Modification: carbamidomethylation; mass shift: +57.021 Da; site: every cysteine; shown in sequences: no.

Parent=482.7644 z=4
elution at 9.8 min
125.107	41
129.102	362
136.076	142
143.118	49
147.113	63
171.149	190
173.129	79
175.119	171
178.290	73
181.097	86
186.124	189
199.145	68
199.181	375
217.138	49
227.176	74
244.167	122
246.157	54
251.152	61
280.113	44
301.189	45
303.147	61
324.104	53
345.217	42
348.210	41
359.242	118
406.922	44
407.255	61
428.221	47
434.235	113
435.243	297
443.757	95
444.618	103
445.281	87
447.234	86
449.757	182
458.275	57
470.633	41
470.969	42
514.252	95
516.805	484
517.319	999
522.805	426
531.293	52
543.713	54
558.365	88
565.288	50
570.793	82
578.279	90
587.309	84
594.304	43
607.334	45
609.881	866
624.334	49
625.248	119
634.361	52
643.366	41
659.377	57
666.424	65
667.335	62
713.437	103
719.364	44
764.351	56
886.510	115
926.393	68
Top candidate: HLSAHKPSPENTALLQGK
Posterior probability: 0.60
Alternatives: anything else (prob. 0.40)
What each peak is: y1-H2O at 129.102 | y1 at 147.113 | y2-H2O at 186.124 | b2 at 251.152 | y4 at 445.281 | y5 at 558.365 | y11-NH3(2+) at 570.793

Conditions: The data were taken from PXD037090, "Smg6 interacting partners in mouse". Sample organism: Mus musculus. Sample details: material: chromatoid body from testis; genotype: control (Smg6 floxed, Ngn3-Cre negative); extract: DDX4 immunoprecipitation (chromatoid body isolation). The protease here was trypsin. Fragment spectra were generated by HCD and measured on LTQ Orbitrap Elite.